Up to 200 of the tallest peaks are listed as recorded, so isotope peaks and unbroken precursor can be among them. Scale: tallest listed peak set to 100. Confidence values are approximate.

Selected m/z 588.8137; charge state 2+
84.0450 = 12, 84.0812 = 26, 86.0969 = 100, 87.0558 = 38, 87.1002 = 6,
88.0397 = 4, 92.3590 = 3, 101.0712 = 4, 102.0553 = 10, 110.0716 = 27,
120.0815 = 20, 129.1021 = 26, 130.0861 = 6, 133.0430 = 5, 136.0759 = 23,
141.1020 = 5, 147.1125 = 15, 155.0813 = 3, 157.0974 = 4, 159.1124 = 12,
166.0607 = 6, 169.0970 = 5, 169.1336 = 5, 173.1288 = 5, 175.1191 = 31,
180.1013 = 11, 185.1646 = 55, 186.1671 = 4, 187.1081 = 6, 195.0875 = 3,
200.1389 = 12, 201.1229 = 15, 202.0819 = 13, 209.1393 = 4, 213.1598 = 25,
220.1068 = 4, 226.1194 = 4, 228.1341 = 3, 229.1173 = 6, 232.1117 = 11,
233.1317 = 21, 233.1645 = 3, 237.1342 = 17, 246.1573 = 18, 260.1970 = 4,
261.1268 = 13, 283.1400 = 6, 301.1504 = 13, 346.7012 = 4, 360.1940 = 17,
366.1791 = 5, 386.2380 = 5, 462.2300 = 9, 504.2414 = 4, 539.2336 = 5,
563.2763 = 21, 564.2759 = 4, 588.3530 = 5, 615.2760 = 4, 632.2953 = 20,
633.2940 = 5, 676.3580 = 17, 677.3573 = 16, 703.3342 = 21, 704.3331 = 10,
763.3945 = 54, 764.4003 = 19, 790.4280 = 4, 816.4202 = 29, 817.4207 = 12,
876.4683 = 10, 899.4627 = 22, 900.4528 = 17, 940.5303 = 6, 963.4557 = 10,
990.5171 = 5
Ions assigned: y1 (175.1191), y4 (462.2300), y5 (563.2763), y6 (676.3580), y7 (763.3945), y8 (876.4683), y9 (990.5171), b2 (187.1081), b3 (301.1504), b2-H2O (169.0970), b3-H2O (283.1400), a2 (159.1124), immonium E-H2O (84.0450), immonium L/I (86.0969), immonium N (87.0558), immonium E (102.0553), immonium L/I isotope (87.1002), y5 isotope (564.2759), y7 isotope (764.4003)
Best match: VSNISLTGTER [confident]
Modifications: none; Chemical formula: C48H85N15O19; Precursor mass error: -1.5 ppm; Bond coverage: 7 of 10; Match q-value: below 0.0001; Neutral mass: 1175.613 Da
Looks chimeric with: VIM[+15.9949]LAQEEAR/2 at m/z 588.31, with b2 (213.1598), y2 (246.1573), b3 (360.1940), y4 (504.2414), y5 (632.2953), y6 (703.3342), y7 (816.4202), y8 (963.4557)

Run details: The sample was prepared from Glycine max. Sample conditions: material: leaf; setting: growth chamber, vermiculite; time: 28 days after planting. The protease used was trypsin. Spectrometer: Q Exactive HF.